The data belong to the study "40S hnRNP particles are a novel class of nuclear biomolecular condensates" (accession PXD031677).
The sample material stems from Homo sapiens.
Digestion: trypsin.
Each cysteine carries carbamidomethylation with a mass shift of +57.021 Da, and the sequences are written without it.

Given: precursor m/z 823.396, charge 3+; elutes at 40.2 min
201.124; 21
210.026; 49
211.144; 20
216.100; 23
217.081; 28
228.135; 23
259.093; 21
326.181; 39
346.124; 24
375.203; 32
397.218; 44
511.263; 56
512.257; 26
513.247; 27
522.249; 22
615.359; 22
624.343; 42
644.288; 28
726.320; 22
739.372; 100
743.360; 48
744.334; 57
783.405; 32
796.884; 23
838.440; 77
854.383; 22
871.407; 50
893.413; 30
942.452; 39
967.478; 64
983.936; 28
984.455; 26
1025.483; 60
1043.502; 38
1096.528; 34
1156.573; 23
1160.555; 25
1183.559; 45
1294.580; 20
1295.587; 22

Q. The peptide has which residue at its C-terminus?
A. Histidine, i.e. H.

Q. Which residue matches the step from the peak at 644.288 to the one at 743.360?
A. The gap equals 99.072 and corresponds to valine (V), which has a residue mass of 99.068.

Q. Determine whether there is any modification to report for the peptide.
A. No modification to report.

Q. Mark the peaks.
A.
* 739.372 = y(7)
* 838.440 = y(8)
* 967.478 = y(9)
* 1025.483 = b(9)-H2O
* 511.263 = y(5)
* 871.407 = b(7)
* 743.360 = b(6)
* 1183.559 = y(11)
* 397.218 = y(4)
* 624.343 = y(6)
* 942.452 = b(8)
* 326.181 = y(3)
* 1043.502 = b(9)
* 1096.528 = y(10)
* 644.288 = b(5)
* 217.081 = internal-ES
* 513.247 = b(9)-H2O²⁺
* 346.124 = internal-ESE
* 1156.573 = b(10)
* 228.135 = internal-VQ
* 726.320 = b(6)-NH3
* 1295.587 = y(12)-NH3
* 522.249 = b(9)²⁺
* 854.383 = b(7)-NH3
* 259.093 = internal-EE
* 1294.580 = y(12)-H2O

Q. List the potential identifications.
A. KEEQEVQATLESEEVDLNAGLH (confidence 99%)

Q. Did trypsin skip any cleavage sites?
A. 1, namely after K1.

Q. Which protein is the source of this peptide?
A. ATP-dependent RNA helicase A (DHX9, Q08211), residues 152 to 173.

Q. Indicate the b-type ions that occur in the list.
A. b5, b6, b7, b8, b9 and b10.

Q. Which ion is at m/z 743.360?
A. The signal at m/z 743.360 is annotated b(6): the first 6 residues (KEEQEV), charge 1+.